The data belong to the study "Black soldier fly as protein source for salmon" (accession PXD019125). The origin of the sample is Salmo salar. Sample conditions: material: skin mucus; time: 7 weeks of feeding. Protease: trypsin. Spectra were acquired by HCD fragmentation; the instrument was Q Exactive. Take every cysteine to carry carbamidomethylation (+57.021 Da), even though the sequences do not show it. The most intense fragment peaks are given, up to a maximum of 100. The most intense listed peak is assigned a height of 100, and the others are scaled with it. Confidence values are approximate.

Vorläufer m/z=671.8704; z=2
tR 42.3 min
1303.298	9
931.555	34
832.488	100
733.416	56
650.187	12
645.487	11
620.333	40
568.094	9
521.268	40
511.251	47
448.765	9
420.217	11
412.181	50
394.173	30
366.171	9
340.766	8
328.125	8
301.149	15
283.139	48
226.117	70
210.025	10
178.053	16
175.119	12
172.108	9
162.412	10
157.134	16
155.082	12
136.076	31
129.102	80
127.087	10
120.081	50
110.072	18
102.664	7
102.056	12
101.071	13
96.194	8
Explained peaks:
- immonium Q, 101.071
- a(1), 102.056
- int(GP-CO), 127.087
- int(GP), 155.082
- y(1), 175.119
- int(PQ), 226.117
- int(GPQ), 283.139
- b(4)-H2O, 394.173
- b(4), 412.181
- y(4), 420.217
- b(5), 511.251
- y(5), 521.268
- y(6), 620.333
- y(7), 733.416
- y(8), 832.488
- y(9), 931.555
Best candidate: (ac)-SGPQVVLVTGSTR (confidence 99%)
Modified residues: acetylation on the N-terminus
Chemical formula: C57H99N17O20
Precursor mass error: +0.8 ppm
Matched intensity: 63%
Backbone bonds with an ion: 7 of 12
Organism: Salmo salar
Order not shown by the fragments: S1-Q4, G10-T12